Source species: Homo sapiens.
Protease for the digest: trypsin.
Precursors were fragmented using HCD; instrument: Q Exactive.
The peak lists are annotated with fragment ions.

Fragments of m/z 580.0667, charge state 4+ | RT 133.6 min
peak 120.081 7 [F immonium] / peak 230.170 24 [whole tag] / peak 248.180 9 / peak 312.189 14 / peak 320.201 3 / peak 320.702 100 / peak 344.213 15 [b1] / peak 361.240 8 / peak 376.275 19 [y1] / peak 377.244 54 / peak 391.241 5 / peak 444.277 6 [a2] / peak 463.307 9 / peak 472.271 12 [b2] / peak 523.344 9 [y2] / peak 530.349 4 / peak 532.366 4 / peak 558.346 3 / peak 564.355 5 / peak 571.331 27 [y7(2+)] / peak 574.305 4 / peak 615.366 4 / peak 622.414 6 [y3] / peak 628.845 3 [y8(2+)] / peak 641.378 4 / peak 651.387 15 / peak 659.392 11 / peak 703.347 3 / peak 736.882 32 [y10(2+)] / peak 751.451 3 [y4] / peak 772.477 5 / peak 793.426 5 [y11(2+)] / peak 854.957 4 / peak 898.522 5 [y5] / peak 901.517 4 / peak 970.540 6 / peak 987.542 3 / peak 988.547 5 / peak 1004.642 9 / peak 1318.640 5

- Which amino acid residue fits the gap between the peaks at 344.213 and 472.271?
  The gap amounts to 128.058; the matching residue is glutamine (Q) at residue mass 128.059.

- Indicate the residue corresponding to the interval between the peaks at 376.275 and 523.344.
  They sit 147.069 apart, and that matches phenylalanine (F) (residue mass 147.068).

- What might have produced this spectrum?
  (tmt)-NQM(ox)LISEDSRFEVFK(tmt), probability 90%
Probable co-eluting peptide: (tmt)-QISTLESVSTSK(tmt)/3 at m/z 580.01, with 463.307 [y2], 558.346 [b3], 564.355 [y3], 651.387 [y4], 659.392 [b4], 772.477 [b5], 901.517 [b6], 988.547 [b7]